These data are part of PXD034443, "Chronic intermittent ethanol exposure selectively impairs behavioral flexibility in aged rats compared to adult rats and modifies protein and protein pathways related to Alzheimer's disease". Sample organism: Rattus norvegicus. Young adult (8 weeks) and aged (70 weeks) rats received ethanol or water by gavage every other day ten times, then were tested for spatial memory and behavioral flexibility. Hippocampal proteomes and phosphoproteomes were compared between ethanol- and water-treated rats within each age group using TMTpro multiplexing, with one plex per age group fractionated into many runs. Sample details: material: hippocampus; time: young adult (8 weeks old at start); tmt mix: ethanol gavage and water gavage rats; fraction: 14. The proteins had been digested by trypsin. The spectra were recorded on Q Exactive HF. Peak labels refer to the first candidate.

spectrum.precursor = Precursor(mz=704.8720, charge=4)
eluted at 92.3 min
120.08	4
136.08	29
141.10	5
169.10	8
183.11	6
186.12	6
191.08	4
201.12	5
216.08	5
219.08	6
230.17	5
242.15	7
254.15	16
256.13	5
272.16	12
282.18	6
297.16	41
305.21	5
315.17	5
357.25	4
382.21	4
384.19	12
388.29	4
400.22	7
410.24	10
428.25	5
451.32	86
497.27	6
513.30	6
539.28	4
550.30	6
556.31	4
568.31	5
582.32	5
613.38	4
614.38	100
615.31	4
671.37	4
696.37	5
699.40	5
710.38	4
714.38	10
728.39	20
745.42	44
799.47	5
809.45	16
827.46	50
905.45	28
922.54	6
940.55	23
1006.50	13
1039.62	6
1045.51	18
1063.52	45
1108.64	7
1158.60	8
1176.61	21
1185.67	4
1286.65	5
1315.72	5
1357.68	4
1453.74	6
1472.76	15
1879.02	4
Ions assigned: 451.32 [y1 +K[+304.2071]] | 614.38 [y2 +Y] | 745.42 [y3 +M] | 905.45 [y4 +C[+57.0215]] | 1006.50 [y5 +T] | 1063.52 [y6 +G] | 1176.61 [y7 +L] | 1472.76 [y10 +PAQ] | 201.12 [b2 +IS] | 272.16 [b3 +A] | 513.30 [b5 +LQ] | 671.37 [b7 +SA] | 728.39 [b8 +G] | 827.46 [b9 +V] | 940.55 [b10 +I] | 1039.62 [b11 +V] | 1045.51 [y6-H2O] | 1158.60 [y7-H2O] | 1286.65 [y8-H2O] | 1357.68 [y9-H2O] | 183.11 [b2-H2O] | 254.15 [b3-H2O] | 582.32 [b6-H2O] | 710.38 [b8-H2O] | 809.45 [b9-H2O] | 922.54 [b10-H2O] | 1108.64 [b12-H2O] | 799.47 [a9] | 141.10 [int(PA-CO)] | 169.10 [int(PA)] | 191.08 [int(SM-CO)] | 219.08 [int(SM)] | 242.15 [int(LQ)] | 256.13 [int(SPA)] | 297.16 [int(PAQ)] | 315.17 [int(SAGV)] | 384.19 [int(SPAQ)] | 400.22 [int(SALQ)] | 410.24 [int(PAQL)] | 568.31 [int(PAQLGT)] | 136.08 [imm(Y)] | 305.21 [tag ion]
Rank 1: ISALQSAGVIVSMSPAQLGTC[+57.0215]MYK[+304.2071]
Est. probability: 0.98
Lower-ranked matches: none close
PTMs: carbamidomethylation on C21 and a TMTpro tag on K24 | Molecular formula: C116[13C]7H207N29[15N]2O37S3 | Calculated monoisotopic mass: 2815.4607 Da | Precursor error: -0.6 ppm | Cleavages seen: 16 of 23 | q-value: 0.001 | From protein: Succinate--CoA ligase [ADP/GDP-forming] subunit alpha, mitochondrial (Suclg1, P13086) | Protein positions: 315-338 | Species: Rattus norvegicus | Order not fixed by the main ion series: I1-S2, L4-Q5, S6-A7, S12-S14, P15-Q17